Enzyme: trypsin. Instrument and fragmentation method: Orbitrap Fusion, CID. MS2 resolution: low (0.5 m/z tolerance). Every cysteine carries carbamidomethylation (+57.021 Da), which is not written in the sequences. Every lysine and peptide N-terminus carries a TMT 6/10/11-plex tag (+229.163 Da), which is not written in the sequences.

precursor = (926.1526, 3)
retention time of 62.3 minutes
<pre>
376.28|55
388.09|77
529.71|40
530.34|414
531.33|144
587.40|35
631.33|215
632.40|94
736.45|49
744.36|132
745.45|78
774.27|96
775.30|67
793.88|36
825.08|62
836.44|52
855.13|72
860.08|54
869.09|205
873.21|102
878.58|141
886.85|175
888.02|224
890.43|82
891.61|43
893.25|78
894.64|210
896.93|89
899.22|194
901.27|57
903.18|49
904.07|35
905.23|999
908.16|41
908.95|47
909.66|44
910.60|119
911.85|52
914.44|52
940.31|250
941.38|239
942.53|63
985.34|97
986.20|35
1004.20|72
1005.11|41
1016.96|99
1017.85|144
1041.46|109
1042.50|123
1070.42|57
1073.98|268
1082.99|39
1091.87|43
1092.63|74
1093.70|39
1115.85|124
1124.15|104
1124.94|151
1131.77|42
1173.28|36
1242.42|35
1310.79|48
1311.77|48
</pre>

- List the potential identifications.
  SRWDETPASQM(ox)GGSTPVLTPGK
Probability: 99%

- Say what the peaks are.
  376.28 is y1 | 530.34 is y3 | 531.33 is y3 isotope | 631.33 is y4 | 632.40 is y4 isotope | 744.36 is y5 | 745.45 is y5 isotope | 774.27 is b4 | 886.85 is y16²⁺ | 940.31 is y7 | 1016.96 is b17²⁺ | 1041.46 is y8 | 1073.98 is b18²⁺ | 1124.15 is b19²⁺

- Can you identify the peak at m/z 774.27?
  That peak, m/z 774.27, is b4: the first 4 residues (SRWD), charge 1+.

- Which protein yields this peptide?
  Splicing factor 3B subunit 1 (SF3B1, O75533), residues 336 to 357.

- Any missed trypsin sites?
  1: after R2.